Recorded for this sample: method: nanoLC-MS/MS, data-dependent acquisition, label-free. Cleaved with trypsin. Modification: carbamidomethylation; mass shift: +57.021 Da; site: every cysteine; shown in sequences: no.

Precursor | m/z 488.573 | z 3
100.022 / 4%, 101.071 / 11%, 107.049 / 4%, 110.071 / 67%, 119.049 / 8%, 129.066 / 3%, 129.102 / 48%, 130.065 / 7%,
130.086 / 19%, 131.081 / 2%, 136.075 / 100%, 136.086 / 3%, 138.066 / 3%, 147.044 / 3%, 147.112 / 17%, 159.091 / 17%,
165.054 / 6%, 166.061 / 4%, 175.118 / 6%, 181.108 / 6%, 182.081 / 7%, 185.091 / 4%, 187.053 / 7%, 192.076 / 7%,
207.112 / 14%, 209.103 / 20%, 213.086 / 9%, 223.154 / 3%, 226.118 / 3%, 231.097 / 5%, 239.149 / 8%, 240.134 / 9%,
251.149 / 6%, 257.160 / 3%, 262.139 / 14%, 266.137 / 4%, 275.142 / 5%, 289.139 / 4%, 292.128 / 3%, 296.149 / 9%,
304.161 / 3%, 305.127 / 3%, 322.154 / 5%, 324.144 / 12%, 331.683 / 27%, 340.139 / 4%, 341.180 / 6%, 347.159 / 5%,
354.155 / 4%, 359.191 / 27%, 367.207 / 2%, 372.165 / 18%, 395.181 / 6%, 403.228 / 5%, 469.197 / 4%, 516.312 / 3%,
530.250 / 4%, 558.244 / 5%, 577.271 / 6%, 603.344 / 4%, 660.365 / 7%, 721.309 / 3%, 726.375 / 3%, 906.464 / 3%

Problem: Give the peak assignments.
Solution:
147.11 → y1 +K
262.14 → y2 +D
359.19 → y3 +P
906.46 → y7
372.17 → b3 +YAH
558.24 → b4 +W
721.31 → b5 +Y
129.10 → y1-H2O
130.09 → y1-NH3
341.18 → y3-H2O
726.38 → y6-NH3
354.16 → b3-H2O
207.11 → a2
530.25 → a4
181.11 → int. AH-CO
185.09 → int. PD-CO
209.10 → int. AH
213.09 → int. PD
257.16 → int. QK
292.13 → int. YQ
296.15 → int. HW-CO
324.14 → int. HW
395.18 → int. AHW
101.07 → immonium Q
110.07 → immonium H
136.08 → immonium Y
159.09 → immonium W

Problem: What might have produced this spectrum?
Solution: YAHWYQQKPDK (prob. 0.99)

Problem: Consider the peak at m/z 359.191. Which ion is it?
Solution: The signal at m/z 359.191 corresponds to y3, namely the last 3 residues (PDK), charge 1+.